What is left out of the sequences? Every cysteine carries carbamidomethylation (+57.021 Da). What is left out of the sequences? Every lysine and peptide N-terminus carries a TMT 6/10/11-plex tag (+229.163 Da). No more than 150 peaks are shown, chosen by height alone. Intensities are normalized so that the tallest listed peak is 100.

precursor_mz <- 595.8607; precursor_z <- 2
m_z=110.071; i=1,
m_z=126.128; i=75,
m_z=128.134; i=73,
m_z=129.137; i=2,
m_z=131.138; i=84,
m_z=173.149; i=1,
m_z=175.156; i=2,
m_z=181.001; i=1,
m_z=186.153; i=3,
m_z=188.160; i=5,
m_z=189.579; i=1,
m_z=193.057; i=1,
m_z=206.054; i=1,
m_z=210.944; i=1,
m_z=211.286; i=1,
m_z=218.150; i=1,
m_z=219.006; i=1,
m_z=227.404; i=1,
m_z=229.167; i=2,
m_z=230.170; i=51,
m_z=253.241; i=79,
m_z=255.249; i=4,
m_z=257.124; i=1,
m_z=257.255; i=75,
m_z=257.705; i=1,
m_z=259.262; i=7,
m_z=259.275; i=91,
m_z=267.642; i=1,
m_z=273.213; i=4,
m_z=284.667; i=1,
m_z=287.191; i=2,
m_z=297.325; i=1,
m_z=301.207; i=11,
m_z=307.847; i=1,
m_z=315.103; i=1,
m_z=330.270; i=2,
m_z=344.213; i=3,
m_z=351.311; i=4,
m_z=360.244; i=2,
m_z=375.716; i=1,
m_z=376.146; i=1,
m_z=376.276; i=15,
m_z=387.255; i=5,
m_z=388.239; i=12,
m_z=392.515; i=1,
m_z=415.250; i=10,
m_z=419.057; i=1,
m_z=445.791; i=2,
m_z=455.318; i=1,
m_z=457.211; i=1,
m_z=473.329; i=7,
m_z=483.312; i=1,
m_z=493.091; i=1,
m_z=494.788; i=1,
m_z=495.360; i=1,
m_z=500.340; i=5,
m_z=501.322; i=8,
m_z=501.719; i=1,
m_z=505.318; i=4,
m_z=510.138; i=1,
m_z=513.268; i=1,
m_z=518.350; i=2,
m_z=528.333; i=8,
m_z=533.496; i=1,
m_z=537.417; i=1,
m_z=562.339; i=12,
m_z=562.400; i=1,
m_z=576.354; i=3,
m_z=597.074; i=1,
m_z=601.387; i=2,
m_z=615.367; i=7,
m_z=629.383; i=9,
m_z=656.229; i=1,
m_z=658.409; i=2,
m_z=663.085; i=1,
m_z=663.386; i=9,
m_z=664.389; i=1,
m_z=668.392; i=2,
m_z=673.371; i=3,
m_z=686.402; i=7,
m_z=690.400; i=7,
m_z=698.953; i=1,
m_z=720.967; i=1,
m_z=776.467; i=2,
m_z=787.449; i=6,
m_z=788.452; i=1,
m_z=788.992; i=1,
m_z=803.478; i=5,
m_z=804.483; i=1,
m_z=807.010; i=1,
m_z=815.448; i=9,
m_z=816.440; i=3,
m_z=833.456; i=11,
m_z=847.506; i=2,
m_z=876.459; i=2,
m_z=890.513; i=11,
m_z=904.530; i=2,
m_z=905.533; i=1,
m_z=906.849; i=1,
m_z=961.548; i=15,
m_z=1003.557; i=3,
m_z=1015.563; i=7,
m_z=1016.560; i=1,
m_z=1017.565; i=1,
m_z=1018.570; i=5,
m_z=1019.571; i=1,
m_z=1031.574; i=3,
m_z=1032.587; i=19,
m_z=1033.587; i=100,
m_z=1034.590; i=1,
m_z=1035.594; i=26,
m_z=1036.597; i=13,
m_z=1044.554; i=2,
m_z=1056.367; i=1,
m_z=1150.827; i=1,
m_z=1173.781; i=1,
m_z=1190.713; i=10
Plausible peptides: {"GGAISAEK": 0.90}
Mods: only the fixed ones
Theoretical neutral mass: 1189.7072 Da
Precursor mass error: -0.3 ppm
Explained intensity: 39%
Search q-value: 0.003
Source protein: Poly [ADP-ribose] polymerase (MGAL_10B032600, A0A8B6CYA7)
Position in protein: 454-461
Taxon: Mytilus galloprovincialis
Ion assignments: tag reporter at 126.128, tag reporter at 128.134, tag reporter at 129.137, tag reporter at 131.138, tag ion at 230.170, b(1) at 287.191, b(2) at 344.213, y(1) at 376.276, a(3) at 387.255, b(3) at 415.250, a(4) at 500.340, y(2) at 505.318, b(4) at 528.333, y(3) at 576.354, b(5) at 615.367, a(6) at 658.409, y(4) at 663.386, y(4) isotope at 664.389, b(6)-H2O at 668.392, b(6) at 686.402, y(5) at 776.467, a(7) at 787.449, a(7) isotope at 788.452, b(7) at 815.448, y(6) at 847.506, y(7) at 904.530, y(7) isotope at 905.533, parent at 1190.713
Probable second peptide in the scan: ASLQGEK, 2+, precursor 595.86. Ions: b(2) at 388.239, b(3) at 501.322, y(3) at 562.339, b(4) at 629.383, y(4) at 690.400, y(5) at 803.478, y(6) at 890.513

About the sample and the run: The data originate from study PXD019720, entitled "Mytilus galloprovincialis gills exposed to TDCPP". The sample material stems from Mytilus galloprovincialis. Conditions of this sample: run type: fraction series; material: gills; mixed conditions: control, solvent control (acetone) and TDCPP 10 µg/L at 7 and 28 days; extract: high pH reversed-phase peptide fraction; fraction: fraction 4. Proteins were proteolysed with trypsin. Acquisition instrument: LTQ Orbitrap Elite.